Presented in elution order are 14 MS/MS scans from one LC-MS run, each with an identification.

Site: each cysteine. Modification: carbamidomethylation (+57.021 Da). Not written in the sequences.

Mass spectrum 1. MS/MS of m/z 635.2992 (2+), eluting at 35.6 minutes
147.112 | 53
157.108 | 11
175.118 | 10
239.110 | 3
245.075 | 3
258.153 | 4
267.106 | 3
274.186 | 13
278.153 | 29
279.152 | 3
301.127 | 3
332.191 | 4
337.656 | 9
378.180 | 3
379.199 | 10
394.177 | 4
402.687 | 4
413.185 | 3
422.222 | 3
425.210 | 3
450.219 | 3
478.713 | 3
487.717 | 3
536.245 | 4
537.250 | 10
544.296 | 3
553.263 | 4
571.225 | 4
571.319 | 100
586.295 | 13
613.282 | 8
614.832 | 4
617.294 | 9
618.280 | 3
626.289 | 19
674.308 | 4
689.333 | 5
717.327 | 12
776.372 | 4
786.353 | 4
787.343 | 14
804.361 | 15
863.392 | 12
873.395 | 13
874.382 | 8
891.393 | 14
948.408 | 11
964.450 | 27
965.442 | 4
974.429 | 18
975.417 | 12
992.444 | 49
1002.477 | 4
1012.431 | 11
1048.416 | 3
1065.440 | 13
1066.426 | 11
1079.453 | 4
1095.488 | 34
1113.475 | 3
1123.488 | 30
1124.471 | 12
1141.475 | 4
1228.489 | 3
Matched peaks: 147.112: y(1) | 278.153: y(2) | 379.199: y(3) | 553.263: y(5) | 1012.431: y(10) | 1113.475: y(11) | 258.153: b(2) | 586.295: b(6) | 717.327: b(7) | 804.361: b(8) | 402.687: b(8)^2+ | 891.393: b(9) | 992.444: b(10) | 1123.488: b(11) | 536.245: y(5)-NH3 | 1095.488: y(11)-H2O | 425.210: b(4)-NH3 | 786.353: b(8)-H2O | 787.343: b(8)-NH3 | 394.177: b(8)-NH3^2+ | 873.395: b(9)-H2O | 874.382: b(9)-NH3 | 974.429: b(10)-H2O | 975.417: b(10)-NH3 | 487.717: b(10)-H2O^2+ | 689.333: a(7) | 776.372: a(8) | 964.450: a(10) | 626.289: parent-H2O^2+
Peptide candidates:
1. RTPSSGMSSTMK [firm]
Measured neutral mass: 1268.584 Da

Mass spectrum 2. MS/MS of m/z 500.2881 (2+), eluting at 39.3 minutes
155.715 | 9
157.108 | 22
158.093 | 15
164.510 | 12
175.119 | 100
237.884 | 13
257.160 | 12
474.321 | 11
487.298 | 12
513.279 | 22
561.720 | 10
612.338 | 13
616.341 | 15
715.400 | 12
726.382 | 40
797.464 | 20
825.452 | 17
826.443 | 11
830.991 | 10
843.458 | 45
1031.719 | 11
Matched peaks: 175.119: y(1) | 487.298: y(4) | 616.341: y(5) | 715.400: y(6) | 843.458: y(7) | 513.279: b(4) | 612.338: b(5) | 726.382: b(6) | 825.452: b(7) | 157.108: y(1)-H2O | 158.093: y(1)-NH3 | 257.160: y(2)-NH3 | 826.443: y(7)-NH3
Peptide candidates:
1. RQVEVNVR [firm]
Measured neutral mass: 998.562 Da

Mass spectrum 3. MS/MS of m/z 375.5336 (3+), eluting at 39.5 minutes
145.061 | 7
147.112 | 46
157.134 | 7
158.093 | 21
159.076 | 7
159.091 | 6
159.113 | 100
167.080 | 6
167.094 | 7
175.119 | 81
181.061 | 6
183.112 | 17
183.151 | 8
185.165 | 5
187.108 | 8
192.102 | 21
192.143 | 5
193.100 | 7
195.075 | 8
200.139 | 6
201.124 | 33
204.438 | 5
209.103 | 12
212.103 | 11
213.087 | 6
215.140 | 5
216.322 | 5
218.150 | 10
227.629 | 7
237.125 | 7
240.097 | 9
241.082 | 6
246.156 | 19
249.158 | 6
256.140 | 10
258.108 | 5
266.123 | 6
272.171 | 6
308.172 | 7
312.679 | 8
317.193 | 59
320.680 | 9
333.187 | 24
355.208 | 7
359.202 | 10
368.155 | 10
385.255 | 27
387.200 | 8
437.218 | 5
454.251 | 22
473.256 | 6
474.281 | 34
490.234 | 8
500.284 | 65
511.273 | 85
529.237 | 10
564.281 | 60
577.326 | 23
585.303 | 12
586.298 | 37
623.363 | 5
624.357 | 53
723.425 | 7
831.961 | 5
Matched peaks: 175.119: y(1) | 246.156: y(2) | 317.193: y(3) | 454.251: y(4) | 227.629: y(4)^2+ | 511.273: y(5) | 256.140: y(5)^2+ | 624.357: y(6) | 312.679: y(6)^2+ | 723.425: y(7) | 145.061: b(2) | 158.093: y(1)-NH3 | 266.123: int. GHA | 308.172: int. LGH
Peptide candidates:
1. GSQEVLGHAAR [firm]
Measured neutral mass: 1123.579 Da

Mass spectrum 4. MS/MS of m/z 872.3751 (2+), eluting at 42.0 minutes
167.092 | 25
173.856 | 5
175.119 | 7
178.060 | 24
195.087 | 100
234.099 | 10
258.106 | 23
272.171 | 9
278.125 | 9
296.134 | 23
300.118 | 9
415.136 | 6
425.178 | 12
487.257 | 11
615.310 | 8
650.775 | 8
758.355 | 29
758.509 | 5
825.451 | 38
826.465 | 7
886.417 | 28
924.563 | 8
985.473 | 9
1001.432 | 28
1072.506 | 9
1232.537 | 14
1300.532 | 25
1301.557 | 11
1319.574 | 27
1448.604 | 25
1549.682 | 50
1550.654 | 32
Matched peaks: 175.119: y(1) | 272.171: y(2) | 487.257: y(4) | 615.310: y(5) | 825.451: y(7) | 985.473: y(8) | 1072.506: y(9) | 1232.537: y(10) | 1319.574: y(11) | 1448.604: y(12) | 1549.682: y(13) | 195.087: b(2) | 296.134: b(3) | 425.178: b(4) | 1301.557: y(11)-H2O | 278.125: b(3)-H2O | 167.092: a(2)
Peptide candidates:
1. GHTESCSCPLQQSPR [good]
Measured neutral mass: 1742.736 Da

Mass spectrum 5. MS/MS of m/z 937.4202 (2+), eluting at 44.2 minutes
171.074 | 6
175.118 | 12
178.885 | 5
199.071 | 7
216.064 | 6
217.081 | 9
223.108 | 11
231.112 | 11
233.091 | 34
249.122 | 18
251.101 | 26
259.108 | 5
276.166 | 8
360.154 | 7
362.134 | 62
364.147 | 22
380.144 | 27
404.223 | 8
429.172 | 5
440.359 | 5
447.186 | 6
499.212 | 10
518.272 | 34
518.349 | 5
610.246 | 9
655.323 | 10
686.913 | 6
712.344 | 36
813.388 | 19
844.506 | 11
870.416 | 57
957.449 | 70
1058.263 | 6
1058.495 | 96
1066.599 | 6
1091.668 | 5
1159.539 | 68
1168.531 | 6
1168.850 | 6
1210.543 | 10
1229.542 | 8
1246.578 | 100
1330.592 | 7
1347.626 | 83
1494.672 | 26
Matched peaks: 175.118: y(1) | 276.166: y(2) | 404.223: y(3) | 518.272: y(4) | 655.323: y(5) | 712.344: y(6) | 813.388: y(7) | 870.416: y(8) | 957.449: y(9) | 1058.495: y(10) | 1159.539: y(11) | 1246.578: y(12) | 1347.626: y(13) | 1494.672: y(14) | 251.101: b(2) | 380.144: b(3) | 1229.542: y(12)-NH3 | 1330.592: y(13)-NH3 | 233.091: b(2)-H2O | 362.134: b(3)-H2O | 610.246: b(5)-H2O | 223.108: a(2) | 199.071: int. SE-H2O | 217.081: int. SE | 231.112: int. FT-H2O | 249.122: int. FT | 364.147: int. SEF
Peptide candidates:
1. YSEFTSTTSGTGHNQTR [firm]
Measured neutral mass: 1872.826 Da

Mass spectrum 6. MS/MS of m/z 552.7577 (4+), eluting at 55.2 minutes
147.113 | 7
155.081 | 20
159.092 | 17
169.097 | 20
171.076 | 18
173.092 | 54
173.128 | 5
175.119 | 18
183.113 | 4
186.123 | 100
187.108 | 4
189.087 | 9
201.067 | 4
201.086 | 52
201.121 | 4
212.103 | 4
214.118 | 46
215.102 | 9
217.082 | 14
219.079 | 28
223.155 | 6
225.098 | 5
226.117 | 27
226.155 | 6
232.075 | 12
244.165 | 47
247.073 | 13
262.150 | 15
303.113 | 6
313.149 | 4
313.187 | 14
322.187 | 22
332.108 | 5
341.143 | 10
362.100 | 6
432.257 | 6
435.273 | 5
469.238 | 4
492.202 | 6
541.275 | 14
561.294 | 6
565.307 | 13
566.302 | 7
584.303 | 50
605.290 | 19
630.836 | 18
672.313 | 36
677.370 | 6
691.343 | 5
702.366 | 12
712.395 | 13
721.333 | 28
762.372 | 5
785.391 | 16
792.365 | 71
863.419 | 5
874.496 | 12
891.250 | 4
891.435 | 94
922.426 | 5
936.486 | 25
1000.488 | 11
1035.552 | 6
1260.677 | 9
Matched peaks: 147.113: y(1) | 244.165: y(2) | 187.108: y(3)^2+ | 584.303: y(6) | 712.395: y(7) | 936.486: y(9) | 1035.552: y(10) | 1260.677: y(12) | 630.836: y(12)^2+ | 201.086: b(2) | 226.155: y(2)-H2O | 469.238: y(5)-H2O | 173.092: a(2) | 212.103: int. PGG | 332.108: int. DTD | 341.143: int. PGGE | 362.100: int. DMD | 677.370: int. PQVSHK
Peptide candidates:
1. AEVDMDTDAPQVSHKPGGEPK [good]
Measured neutral mass: 2207.002 Da

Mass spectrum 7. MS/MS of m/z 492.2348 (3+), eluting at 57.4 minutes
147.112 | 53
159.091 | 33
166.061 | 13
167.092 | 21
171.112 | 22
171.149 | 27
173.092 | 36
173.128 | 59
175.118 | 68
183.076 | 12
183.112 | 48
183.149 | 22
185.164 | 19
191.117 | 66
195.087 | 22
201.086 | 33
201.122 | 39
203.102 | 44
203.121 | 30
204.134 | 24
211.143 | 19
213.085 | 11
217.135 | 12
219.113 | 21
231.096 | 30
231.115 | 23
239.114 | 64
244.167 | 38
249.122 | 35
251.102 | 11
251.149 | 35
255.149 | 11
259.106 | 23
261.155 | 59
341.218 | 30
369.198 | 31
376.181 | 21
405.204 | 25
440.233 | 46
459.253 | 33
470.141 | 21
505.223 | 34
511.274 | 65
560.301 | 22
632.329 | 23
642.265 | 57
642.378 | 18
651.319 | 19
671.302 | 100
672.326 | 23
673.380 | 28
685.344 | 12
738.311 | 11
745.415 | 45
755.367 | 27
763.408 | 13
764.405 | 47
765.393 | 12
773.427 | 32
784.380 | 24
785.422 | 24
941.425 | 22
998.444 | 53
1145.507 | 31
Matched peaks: 147.112: y(1) | 204.134: y(2) | 261.155: y(3) | 376.181: y(4) | 505.223: y(5) | 755.367: y(7) | 941.425: y(9) | 998.444: y(10) | 1145.507: y(11) | 201.122: b(2) | 183.112: b(2)-H2O | 173.128: a(2)
Peptide candidates:
1. VTEFGGELHEDGGK [firm]
Measured neutral mass: 1473.683 Da

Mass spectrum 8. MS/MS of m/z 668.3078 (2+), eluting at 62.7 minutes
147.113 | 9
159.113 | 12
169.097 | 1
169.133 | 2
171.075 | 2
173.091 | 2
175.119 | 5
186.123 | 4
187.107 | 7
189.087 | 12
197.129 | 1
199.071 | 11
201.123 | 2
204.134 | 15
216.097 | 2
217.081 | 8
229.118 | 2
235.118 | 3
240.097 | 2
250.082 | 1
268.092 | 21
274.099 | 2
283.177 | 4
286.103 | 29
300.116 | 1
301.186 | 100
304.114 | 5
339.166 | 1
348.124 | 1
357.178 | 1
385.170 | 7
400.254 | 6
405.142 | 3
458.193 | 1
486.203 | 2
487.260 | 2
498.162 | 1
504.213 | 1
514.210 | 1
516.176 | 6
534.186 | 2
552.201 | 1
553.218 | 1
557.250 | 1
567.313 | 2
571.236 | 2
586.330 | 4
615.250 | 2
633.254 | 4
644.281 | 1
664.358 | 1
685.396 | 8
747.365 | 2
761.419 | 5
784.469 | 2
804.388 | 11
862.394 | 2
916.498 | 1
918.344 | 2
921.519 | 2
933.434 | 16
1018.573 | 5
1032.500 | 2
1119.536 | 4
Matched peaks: 147.113: y(1) | 204.134: y(2) | 301.186: y(3) | 400.254: y(4) | 747.365: y(7) | 804.388: y(8) | 933.434: y(9) | 1032.500: y(10) | 1119.536: y(11) | 217.081: b(2) | 304.114: b(3) | 186.123: y(2)-H2O | 187.107: y(2)-NH3 | 283.177: y(3)-H2O | 199.071: b(2)-H2O | 286.103: b(3)-H2O | 385.170: b(4)-H2O | 514.210: b(5)-H2O | 571.236: b(6)-H2O | 918.344: b(9)-H2O | 189.087: a(2) | 169.133: int. VP-CO | 197.129: int. VP | 201.123: int. VE-CO | 229.118: int. VE | 348.124: int. SEM | 405.142: int. GSEM
Peptide candidates:
1. DTSVEGSEMVPGK [firm]
Measured neutral mass: 1334.601 Da

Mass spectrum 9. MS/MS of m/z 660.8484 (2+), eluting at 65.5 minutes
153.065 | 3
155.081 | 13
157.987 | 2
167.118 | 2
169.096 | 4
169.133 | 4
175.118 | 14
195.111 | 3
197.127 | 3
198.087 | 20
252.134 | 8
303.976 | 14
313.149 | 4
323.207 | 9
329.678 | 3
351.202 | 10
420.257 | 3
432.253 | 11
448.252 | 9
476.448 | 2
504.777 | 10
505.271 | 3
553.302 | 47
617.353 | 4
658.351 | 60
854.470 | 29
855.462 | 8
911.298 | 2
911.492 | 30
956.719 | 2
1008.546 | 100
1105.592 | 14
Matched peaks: 175.118: y(1) | 432.253: y(4) | 658.351: y(6) | 854.470: y(8) | 911.492: y(9) | 1008.546: y(10) | 504.777: y(10)^2+ | 1105.592: y(11) | 553.302: y(11)^2+ | 313.149: b(4) | 198.087: b(3)-H2O | 155.081: int. PG | 167.118: int. PP-CO | 169.096: int. AP | 169.133: int. PV-CO | 195.111: int. PP | 197.127: int. PV | 252.134: int. PPG | 351.202: int. PGPV | 448.252: int. PPGPV
Peptide candidates:
1. GSAPPGPVPEGSIR [firm]
Measured neutral mass: 1319.682 Da

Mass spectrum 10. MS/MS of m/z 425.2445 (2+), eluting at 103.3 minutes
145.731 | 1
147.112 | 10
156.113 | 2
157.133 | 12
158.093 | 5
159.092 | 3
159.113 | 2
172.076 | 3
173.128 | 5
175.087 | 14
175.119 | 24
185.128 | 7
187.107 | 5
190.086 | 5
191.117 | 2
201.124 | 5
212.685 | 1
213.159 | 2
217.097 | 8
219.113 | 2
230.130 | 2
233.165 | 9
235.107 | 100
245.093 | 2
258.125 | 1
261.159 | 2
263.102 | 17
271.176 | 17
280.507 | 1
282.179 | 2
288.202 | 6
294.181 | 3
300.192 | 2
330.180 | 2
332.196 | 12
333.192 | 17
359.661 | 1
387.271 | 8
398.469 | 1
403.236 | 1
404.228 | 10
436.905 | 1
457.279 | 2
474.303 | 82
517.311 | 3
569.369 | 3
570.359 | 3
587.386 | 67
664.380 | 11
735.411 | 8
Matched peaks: 175.119: y(1) | 288.202: y(2) | 387.271: y(3) | 474.303: y(4) | 587.386: y(5) | 263.102: b(2) | 158.093: y(1)-NH3 | 271.176: y(2)-NH3 | 457.279: y(4)-NH3 | 570.359: y(5)-NH3 | 245.093: b(2)-H2O | 235.107: a(2) | 159.113: int. SV-CO | 173.128: int. IS-CO | 187.107: int. SV | 201.124: int. IS | 213.159: int. VL | 233.165: int. FI-CO | 261.159: int. FI | 282.179: int. ISV-H2O | 300.192: int. ISV
Peptide candidates:
1. DFISVLR [firm]
Measured neutral mass: 848.474 Da

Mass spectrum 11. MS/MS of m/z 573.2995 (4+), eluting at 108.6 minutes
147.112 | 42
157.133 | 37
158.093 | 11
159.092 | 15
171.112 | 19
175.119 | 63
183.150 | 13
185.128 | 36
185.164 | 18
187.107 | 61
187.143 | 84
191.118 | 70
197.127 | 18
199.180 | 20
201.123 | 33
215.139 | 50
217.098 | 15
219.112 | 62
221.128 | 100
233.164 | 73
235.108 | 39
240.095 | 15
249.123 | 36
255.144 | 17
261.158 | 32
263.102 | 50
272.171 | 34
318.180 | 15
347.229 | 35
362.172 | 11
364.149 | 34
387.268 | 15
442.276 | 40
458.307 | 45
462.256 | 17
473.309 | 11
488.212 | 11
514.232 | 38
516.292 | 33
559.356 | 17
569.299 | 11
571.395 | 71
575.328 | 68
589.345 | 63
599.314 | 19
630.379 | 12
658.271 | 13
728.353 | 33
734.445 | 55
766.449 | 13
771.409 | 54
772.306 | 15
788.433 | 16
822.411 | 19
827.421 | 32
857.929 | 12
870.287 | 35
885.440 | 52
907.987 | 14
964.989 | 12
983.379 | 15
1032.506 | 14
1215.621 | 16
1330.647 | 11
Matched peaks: 147.112: y(1) | 347.229: y(3) | 462.256: y(4) | 599.314: y(5) | 728.353: y(6) | 827.421: y(7) | 822.411: y(14)^2+ | 857.929: y(15)^2+ | 964.989: y(17)^2+ | 215.139: b(2) | 1215.621: b(11) | 197.127: b(2)-H2O | 187.143: a(2)
Peptide candidates:
1. ITFDVAPSRLDFTVEHDSLK [firm]
Measured neutral mass: 2289.169 Da

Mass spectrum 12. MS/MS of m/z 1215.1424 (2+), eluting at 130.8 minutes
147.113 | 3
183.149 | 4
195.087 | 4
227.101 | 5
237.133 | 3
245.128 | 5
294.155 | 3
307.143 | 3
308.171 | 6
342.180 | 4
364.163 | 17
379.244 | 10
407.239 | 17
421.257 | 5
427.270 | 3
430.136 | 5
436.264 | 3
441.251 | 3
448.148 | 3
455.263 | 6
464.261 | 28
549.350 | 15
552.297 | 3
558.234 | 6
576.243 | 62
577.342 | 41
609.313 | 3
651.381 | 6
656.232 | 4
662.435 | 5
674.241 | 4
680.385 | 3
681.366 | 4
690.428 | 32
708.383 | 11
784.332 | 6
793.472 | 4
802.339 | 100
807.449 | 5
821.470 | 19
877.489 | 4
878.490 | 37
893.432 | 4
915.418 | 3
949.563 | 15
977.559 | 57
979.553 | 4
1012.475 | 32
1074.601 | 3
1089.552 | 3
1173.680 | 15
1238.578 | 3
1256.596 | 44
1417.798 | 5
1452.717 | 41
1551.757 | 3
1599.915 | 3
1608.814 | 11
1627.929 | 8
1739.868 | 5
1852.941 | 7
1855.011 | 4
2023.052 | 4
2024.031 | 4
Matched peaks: 147.113: y(1) | 307.143: y(2) | 364.163: y(3) | 576.243: y(5) | 802.339: y(7) | 915.418: y(8) | 1012.475: y(9) | 1256.596: y(11) | 1452.717: y(13) | 1608.814: y(15) | 1852.941: y(17) | 2023.052: y(19) | 407.239: b(4) | 464.261: b(5) | 577.342: b(6) | 690.428: b(7) | 821.470: b(8) | 878.490: b(9) | 977.559: b(10) | 1074.601: b(11) | 1173.680: b(12) | 1417.798: b(14) | 1627.929: b(16) | 558.234: y(5)-H2O | 784.332: y(7)-H2O | 1238.578: y(11)-H2O | 379.244: a(4) | 436.264: a(5) | 549.350: a(6) | 662.435: a(7) | 793.472: a(8) | 949.563: a(10) | 195.087: int. HG | 227.101: int. PE | 237.133: int. VH | 245.128: int. PF | 294.155: int. VHG | 308.171: int. HGI | 342.180: int. PFP | 421.257: int. HGIL | 430.136: int. PDGC | 441.251: int. PVPF | 455.263: int. PFPI | 651.381: int. PVPFPI | 656.232: int. PEPDGC
Peptide candidates:
1. AVVHGILMGVPVPFPIPEPDGCK [firm]
Measured neutral mass: 2428.270 Da

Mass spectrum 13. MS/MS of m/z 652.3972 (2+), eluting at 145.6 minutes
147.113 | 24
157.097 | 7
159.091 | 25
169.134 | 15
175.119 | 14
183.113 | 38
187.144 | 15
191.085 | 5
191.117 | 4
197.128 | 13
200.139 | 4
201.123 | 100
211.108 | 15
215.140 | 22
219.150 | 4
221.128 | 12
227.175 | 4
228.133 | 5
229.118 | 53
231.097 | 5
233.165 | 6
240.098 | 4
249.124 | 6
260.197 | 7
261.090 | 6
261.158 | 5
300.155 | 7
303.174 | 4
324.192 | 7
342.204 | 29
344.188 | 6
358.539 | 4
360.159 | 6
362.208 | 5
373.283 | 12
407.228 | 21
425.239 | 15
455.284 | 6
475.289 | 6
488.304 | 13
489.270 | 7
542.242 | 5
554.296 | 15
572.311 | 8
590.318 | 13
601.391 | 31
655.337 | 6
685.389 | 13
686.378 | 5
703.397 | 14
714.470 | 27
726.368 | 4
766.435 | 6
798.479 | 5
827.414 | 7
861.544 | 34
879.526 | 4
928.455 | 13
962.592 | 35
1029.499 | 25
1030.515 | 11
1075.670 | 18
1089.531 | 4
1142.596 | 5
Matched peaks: 147.113: y(1) | 260.197: y(2) | 373.283: y(3) | 488.304: y(4) | 601.391: y(5) | 714.470: y(6) | 861.544: y(7) | 962.592: y(8) | 1075.670: y(9) | 229.118: b(2) | 342.204: b(3) | 590.318: b(5) | 703.397: b(6) | 211.108: b(2)-H2O | 324.192: b(3)-H2O | 425.239: b(4)-H2O | 572.311: b(5)-H2O | 685.389: b(6)-H2O | 798.479: b(7)-H2O | 201.123: a(2) | 187.144: int. LT-CO | 197.128: int. LT-H2O | 215.140: int. LT | 221.128: int. TF-CO | 227.175: int. IL | 233.165: int. FI-CO | 249.124: int. TF | 261.158: int. FI | 362.208: int. LTF | 455.284: int. ILDL | 475.289: int. LTFI | 489.270: int. FILD
Peptide candidates:
1. EVLTFILDLIK [firm]
Measured neutral mass: 1302.780 Da

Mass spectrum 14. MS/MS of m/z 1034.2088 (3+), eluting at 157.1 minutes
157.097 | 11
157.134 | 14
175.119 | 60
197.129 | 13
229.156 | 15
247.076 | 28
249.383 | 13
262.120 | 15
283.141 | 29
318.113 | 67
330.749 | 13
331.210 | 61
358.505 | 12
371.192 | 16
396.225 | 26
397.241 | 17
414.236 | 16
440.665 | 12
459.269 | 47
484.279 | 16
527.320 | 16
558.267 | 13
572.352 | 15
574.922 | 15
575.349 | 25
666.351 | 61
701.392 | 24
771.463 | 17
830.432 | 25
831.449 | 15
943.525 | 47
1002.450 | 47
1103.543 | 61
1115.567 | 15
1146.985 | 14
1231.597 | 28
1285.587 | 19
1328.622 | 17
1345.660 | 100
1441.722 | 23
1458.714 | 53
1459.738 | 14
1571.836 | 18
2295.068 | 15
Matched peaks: 175.119: y(1) | 331.210: y(3) | 459.269: y(4) | 572.352: y(5) | 701.392: y(6) | 830.432: y(7) | 943.525: y(8) | 1103.543: y(9) | 1231.597: y(10) | 1345.660: y(11) | 1458.714: y(12) | 1571.836: y(13) | 1002.450: b(10) | 1328.622: y(11)-NH3 | 1441.722: y(12)-NH3 | 1285.587: b(13)-H2O | 157.097: int. GV | 371.192: int. ELQ
Peptide candidates:
1. LSDCGLGDLAITSLLLLNQCLEELQGVR [good]
Measured neutral mass: 3099.605 Da

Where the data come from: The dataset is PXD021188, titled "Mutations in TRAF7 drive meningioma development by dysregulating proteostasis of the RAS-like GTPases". Sample: Homo sapiens. The study asks how loss of the E3 ubiquitin ligase TRAF7, mutated in meningioma, rewires the proteome of primary meningeal cells. These shotgun proteome runs likely compare TRAF7 knockdown (shTRAF7) with GFP control knockdown (shGFP), in triplicate. The sample: material: primary meningeal cells; extract: tryptic digest, total proteome. enzyme=trypsin. Spectra from Q Exactive HF.